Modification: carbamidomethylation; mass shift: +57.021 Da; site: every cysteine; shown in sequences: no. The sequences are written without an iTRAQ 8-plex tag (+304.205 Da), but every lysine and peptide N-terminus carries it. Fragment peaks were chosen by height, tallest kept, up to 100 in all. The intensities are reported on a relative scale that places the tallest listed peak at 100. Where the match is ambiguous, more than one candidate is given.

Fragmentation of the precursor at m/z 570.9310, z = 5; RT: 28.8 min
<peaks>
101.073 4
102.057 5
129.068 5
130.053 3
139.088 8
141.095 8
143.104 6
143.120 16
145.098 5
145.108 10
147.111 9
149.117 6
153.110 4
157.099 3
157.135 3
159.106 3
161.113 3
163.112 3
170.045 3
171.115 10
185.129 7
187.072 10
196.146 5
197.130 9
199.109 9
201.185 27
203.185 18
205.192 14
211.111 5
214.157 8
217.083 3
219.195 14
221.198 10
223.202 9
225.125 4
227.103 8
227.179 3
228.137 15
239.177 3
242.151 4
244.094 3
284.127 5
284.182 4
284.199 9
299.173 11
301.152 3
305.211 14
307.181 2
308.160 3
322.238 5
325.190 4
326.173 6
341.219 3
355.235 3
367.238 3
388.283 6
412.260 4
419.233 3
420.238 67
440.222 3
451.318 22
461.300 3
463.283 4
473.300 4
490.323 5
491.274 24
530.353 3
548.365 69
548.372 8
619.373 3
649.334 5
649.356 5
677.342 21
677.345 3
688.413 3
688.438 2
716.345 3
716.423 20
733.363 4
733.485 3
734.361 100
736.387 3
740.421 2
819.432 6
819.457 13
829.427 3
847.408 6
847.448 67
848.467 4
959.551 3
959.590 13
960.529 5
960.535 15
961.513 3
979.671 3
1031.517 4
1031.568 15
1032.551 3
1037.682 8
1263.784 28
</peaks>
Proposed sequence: DAGEGLLAVQITDPEGKPK (99%)
Elemental formula: C105[13C]21H212N31[15N]3O39
Calculated monoisotopic mass: 2849.6267 Da
Error: -2.8 ppm
Cleavages seen: 11 of 18
Protein: Calponin-homology (CH) domain-containing protein (FLNA, A0ABI7VSR4)
Residues: 1574-1592
Taxon: Felis catus
Measured neutral mass: 2849.619 Da
Peak assignments: y1 (451.32), y2 (548.37), y4 (1037.68), y6 (1263.78), b1 (420.24), b2 (491.27), b4 (677.34), b5 (734.36), b6 (847.45), b7 (960.53), b8 (1031.57), b5-H2O (716.35), b6-H2O (829.43), a2 (463.28), internal GEG (244.09), internal GLL (284.20), internal AVQ (299.17), internal VQI (341.22), internal GLLA (355.24), internal EGK (619.37), internal PEGK (716.42), tag ion (305.21)

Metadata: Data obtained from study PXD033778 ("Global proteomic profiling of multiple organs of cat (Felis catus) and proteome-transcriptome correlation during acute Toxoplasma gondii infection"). The sample material stems from Felis catus. Protease for the digest: trypsin. Which instrument? TripleTOF 5600.